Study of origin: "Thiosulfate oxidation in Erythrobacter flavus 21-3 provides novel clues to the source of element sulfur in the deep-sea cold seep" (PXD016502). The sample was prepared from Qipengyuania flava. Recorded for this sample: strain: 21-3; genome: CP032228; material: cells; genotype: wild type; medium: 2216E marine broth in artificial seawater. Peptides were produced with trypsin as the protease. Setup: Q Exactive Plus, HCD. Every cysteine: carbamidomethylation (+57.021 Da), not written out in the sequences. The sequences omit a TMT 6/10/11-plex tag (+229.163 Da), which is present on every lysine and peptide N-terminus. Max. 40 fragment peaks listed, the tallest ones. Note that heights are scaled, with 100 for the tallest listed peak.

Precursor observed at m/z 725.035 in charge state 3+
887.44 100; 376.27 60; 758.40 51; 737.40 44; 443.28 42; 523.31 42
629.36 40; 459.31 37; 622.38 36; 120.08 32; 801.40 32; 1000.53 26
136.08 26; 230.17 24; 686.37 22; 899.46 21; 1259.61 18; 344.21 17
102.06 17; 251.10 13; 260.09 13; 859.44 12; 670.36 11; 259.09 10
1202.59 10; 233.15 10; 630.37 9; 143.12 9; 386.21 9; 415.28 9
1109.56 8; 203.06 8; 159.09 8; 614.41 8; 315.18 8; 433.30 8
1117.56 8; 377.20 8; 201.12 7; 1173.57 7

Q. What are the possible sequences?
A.
1. NVWEEISDGLDYM(ox)K 0.99

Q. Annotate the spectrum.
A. immonium E 102.06, immonium Y 136.08, immonium W 159.09, IS internal 201.12, SD internal 203.06, cleaved tag 230.17, EE internal 259.09, SDG internal 260.09, b1+ 344.21, y1+ 376.27, a2+ 415.28, b2+ 443.28, y2-CH4SO+ 459.31, y2+ 523.31, y3-CH4SO+ 622.38, b3+ 629.36, y3+ 686.37, y4-CH4SO+ 737.40, b4+ 758.40, y4+ 801.40, a5+ 859.44, b5+ 887.44, b6+ 1000.53, y8-CH4SO+ 1109.56, y8+ 1173.57, b8+ 1202.59, b9+ 1259.61

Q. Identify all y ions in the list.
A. y1, y2, y3, y4 and y8.

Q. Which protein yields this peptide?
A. Energy-dependent translational throttle protein EttA (chvD, A0A222EZG8), residues 405 to 418.

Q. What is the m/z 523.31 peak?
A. Identity of m/z 523.31: y2+ - the last 2 residues (MK), charge 1+.